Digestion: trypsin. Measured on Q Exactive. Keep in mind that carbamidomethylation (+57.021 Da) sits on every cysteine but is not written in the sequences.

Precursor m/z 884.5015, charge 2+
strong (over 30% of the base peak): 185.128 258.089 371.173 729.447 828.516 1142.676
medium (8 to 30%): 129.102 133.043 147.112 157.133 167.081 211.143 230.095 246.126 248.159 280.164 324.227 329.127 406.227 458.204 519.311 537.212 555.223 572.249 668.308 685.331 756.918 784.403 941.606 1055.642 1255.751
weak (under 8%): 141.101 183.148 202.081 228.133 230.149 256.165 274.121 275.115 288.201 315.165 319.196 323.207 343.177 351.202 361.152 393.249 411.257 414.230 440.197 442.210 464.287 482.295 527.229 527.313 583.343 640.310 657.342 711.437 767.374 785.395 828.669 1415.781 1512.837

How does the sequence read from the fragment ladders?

Precursor: m/z 884.5015; charge: 2+; neutral mass: 1766.988 Da.

For the y series, read from the C-terminus and start from water plus a proton (19.018):
y1 147.112: +128.094 = K
y2 248.159: +101.047 = T
y3 319.196: +71.037 = A
y4 406.227: +87.031 = S
y5 519.311: +113.084 = L/I
y7 729.447: +210.136 = possibly L/I + P
y8 828.516: +99.069 = V
y9 941.606: +113.090 = L/I
y10 1055.642: +114.036 = N
y11 1142.676: +87.034 = S
y12 1255.751: +113.075 = L/I
y13 1415.781: +160.030 = C(+57.02)
y14 1512.837: +97.056 = P
From the final y ion to the whole peptide (MH+): 255.16 = possibly R + V

Series: b; read from: N-terminus; start: a proton (1.007):
b2 185.128: +184.121 = possibly A + L/I
b3 256.165: +71.037 = A

Combined: [gap 184.121]APCLSNLV[gap 210.136]LSATK. These steps give only the mass of each gap. L = Leu or Ile.

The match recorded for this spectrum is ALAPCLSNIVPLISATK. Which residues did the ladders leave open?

184.121 = AL (calculated 184.121)
210.136 = PL (calculated 210.137)
Peptide mass: 1766.996 Da (calculated).

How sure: near certain
Interpreted peaks: 729.447 = y7 | 258.089 = int(PC) | 828.516 = y8 | 185.128 = b2 | 371.173 = int(PCL) | 1142.676 = y11 | 406.227 = y4 | 230.095 = int(PC-CO) | 157.133 = a2 | 685.331 = int(PCLSNI) | 519.311 = y5 | 1255.751 = y12 | 756.918 = y14++ | 941.606 = y9 | 572.249 = int(PCLSN) | 248.159 = y2 | 329.127 = int(APC) | 1055.642 = y10 | 133.043 = C(cam) immonium | 211.143 = int(PL) | 458.204 = int(PCLS) | 324.227 = int(PLI) | 246.126 = int(CL-CO) | 147.112 = y1 | 129.102 = y1-H2O | 256.165 = b3 | 315.165 = int(LSN) | 274.121 = int(CL) | 319.196 = y3 | 583.343 = int(PLISAT) | 1512.837 = y14 | 442.210 = int(LAPC) | 482.295 = int(PLISA) | 711.437 = y7-H2O | 414.230 = int(SNIV) | 183.148 = int(PL-CO) | 1415.781 = y13 | 230.149 = y2-H2O | 228.133 = int(NI) | 202.081 = int(SN) | 361.152 = int(CLS) | 411.257 = int(PLIS)